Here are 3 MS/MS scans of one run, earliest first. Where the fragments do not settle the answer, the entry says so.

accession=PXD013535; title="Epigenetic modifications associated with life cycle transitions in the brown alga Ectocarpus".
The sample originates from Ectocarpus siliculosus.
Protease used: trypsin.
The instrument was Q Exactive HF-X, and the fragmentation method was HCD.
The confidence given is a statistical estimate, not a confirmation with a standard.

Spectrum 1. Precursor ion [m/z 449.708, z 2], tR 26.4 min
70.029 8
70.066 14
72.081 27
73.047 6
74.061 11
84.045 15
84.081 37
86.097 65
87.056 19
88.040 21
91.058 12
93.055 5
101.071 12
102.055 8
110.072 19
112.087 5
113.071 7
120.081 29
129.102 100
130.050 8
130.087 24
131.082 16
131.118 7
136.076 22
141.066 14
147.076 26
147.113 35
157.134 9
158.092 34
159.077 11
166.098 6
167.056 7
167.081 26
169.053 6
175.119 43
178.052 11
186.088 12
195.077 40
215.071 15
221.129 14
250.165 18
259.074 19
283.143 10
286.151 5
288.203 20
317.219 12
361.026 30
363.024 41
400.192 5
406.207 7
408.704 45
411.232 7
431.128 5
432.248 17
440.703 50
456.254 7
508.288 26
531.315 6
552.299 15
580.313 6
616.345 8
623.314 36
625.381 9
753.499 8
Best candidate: no reliable match
Measured neutral mass: 897.401 Da

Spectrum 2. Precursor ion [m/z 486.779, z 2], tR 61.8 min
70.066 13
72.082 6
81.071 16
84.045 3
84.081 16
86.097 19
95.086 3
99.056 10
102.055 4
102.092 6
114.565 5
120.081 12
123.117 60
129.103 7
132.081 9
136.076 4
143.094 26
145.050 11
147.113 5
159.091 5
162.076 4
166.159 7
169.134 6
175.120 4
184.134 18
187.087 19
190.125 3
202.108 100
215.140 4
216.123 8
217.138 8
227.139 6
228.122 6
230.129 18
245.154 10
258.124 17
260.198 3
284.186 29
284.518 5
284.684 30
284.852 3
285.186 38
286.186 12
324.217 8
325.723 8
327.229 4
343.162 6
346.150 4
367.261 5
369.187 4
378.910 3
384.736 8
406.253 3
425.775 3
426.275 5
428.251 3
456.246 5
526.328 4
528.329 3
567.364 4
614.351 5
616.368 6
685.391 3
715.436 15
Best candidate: AWVENLIK - 60%
Measured neutral mass: 971.543 Da
Assignments: imm V 72.08, imm E-H2O 84.05, imm K-NH3 84.08, imm L/I 86.10, imm E 102.06, y1-H2O+ 129.10, y1+ 147.11, imm W 159.09, a2+ 230.13, b2+ 258.12, y2+ 260.20, y5+ 616.37, y6+ 715.44

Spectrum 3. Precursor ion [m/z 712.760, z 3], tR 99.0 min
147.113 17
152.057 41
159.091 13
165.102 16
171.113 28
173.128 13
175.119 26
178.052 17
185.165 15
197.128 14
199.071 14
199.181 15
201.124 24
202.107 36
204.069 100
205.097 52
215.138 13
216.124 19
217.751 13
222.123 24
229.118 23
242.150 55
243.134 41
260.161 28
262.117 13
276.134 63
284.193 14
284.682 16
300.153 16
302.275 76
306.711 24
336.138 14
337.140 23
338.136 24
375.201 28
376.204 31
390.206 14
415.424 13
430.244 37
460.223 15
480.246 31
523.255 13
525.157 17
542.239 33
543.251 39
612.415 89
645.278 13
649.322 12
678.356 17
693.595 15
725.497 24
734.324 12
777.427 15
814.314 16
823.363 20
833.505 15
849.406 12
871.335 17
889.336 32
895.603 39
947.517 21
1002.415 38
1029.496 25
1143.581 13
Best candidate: DILEKLDSDLVGLIPVKLR - 90%
Bond coverage: 7 of 18
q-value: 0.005
Species: Ectocarpus siliculosus
Measured neutral mass: 2135.258 Da
Order not shown by the fragments: D1-I2, L3-E4, K5-D9, L10-V11, G12-L13, P15-L18
Assignments: y1+ 175.12, a2+ 201.12, b2+ 229.12, y5++ 306.71, y5+ 612.42, y6+ 725.50, y15++ 833.51, y8+ 895.60, b9+ 1029.50